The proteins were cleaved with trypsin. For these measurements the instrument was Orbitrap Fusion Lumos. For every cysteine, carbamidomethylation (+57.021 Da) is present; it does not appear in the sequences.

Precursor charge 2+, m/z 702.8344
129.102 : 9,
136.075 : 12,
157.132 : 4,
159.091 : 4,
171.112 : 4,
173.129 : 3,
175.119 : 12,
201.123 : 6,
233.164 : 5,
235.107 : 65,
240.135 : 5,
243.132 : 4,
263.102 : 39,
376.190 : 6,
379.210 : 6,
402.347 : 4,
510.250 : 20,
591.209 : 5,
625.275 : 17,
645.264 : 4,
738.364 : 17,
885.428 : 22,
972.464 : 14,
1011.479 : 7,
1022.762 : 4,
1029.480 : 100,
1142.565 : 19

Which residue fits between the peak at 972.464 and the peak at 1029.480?
The distance between the peaks is 57.016, which fits the residue mass of glycine (G), 57.021.

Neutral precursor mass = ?
Computed: 1403.654 Da. Method: (m/z − 1.00728) × 2.

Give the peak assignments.
175.119 [y1 +R]; 379.210 [y3 +FG]; 510.250 [y4 +M]; 625.275 [y5 +D]; 738.364 [y6 +I]; 885.428 [y7 +F]; 972.464 [y8 +S]; 1029.480 [y9 +G]; 1142.565 [y10 +I]; 263.102 [b2 +DF]; 376.190 [b3 +I]; 1011.479 [y9-H2O]; 235.107 [a2]; 171.112 [IG internal]

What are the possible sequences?
DFIGSFIDMFGR
Confidence in the match: firm

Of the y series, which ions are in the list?
y1, y3, y4, y5, y6, y7, y8, y9 and y10.

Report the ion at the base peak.
Identity of m/z 1029.480: y9 - the last 9 residues (GSFIDMFGR), charge 1+.

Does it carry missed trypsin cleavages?
None were missed.